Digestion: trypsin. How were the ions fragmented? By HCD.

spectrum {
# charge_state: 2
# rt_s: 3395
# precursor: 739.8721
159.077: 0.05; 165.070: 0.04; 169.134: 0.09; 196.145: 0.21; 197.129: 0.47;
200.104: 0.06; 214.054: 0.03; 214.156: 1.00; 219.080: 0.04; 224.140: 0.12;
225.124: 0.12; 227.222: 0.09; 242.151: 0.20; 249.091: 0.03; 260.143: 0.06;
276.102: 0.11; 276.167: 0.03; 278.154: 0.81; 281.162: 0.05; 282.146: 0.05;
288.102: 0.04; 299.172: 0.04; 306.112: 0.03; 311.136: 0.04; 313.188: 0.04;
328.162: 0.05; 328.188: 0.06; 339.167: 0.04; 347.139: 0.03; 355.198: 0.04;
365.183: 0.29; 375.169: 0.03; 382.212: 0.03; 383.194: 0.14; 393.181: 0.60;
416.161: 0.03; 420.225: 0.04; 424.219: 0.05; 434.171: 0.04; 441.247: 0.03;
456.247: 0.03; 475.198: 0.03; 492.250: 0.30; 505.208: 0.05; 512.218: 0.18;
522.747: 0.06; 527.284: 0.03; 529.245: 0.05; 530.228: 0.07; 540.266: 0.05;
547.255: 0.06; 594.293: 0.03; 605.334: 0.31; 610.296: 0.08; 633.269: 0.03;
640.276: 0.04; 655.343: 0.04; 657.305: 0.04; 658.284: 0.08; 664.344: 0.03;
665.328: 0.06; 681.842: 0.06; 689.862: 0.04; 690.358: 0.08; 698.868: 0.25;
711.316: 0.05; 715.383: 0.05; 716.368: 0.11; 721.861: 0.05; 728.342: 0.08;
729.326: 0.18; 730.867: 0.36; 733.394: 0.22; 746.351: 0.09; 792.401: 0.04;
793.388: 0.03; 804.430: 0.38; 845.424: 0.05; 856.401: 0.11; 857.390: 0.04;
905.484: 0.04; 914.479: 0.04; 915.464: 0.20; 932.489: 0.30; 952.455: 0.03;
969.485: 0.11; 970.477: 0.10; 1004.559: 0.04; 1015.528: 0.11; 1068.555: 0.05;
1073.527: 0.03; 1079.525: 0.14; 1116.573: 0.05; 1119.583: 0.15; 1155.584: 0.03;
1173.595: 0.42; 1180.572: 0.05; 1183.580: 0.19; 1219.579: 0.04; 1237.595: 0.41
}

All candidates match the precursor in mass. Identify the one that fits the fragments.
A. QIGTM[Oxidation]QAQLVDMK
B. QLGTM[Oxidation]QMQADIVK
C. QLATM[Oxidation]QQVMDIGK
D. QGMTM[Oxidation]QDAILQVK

Candidate A: QIGTM[Oxidation]QAQLVDMK. The b and y ions that match come to 15 for A, 9 for B, 3 for C and 0 for D.

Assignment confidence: 99%
Marked peaks: 214.156 [a2]; 278.154 [y2]; 393.181 [y3]; 1173.595 [y11-64]; 1237.595 [y11]; 804.430 [y7]; 730.867 [precursor-18^2]; 605.334 [y5]; 932.489 [y8]; 492.250 [y4]; 733.394 [y6]; 915.464 [y8-17]; 242.151 [b2]; 1183.580 [b11-18]; 729.326 [b7-17]; 1079.525 [y9]; 383.194 [b4-17]; 225.124 [b2-17]; 224.140 [b2-18]; 716.368 [y6-17]; 856.401 [b8-18]; 969.485 [b9-18]; 1015.528 [y9-64]; 276.102 [internal-M[Oxidation]Q]; 970.477 [b9-17]; 746.351 [b7]; 658.284 [b6-17]; 610.296 [y11-18^2]; 728.342 [b7-18]; 530.228 [b5-17]; 328.188 [internal-LVD]; 260.143 [y2-18]; 547.255 [b5]; 200.104 [internal-QA]; 1068.555 [b10-18]; 281.162 [b3-18]; 529.245 [b5-18]; 1180.572 [y10]; 540.266 [y9^2]; 328.162 [internal-QAQ]; 715.383 [y6-18]; 282.146 [b3-17]; 159.077 [internal-GT]; 1116.573 [y10-64]; 914.479 [y8-18]; 313.188 [internal-AQL]; 288.102 [internal-GTM[Oxidation]-18]; 1219.579 [y11-18]; 434.171 [internal-GTM[Oxidation]Q]; 299.172 [b3]; 657.305 [b6-18]; 857.390 [b8-17]; 456.247 [internal-QLVD]; 475.198 [internal-M[Oxidation]QAQ]; 382.212 [b4-18]; 347.139 [internal-M[Oxidation]QA]; 441.247 [internal-QAQL]; 306.112 [internal-GTM[Oxidation]]; 249.091 [internal-TM[Oxidation]]; 375.169 [y3-18]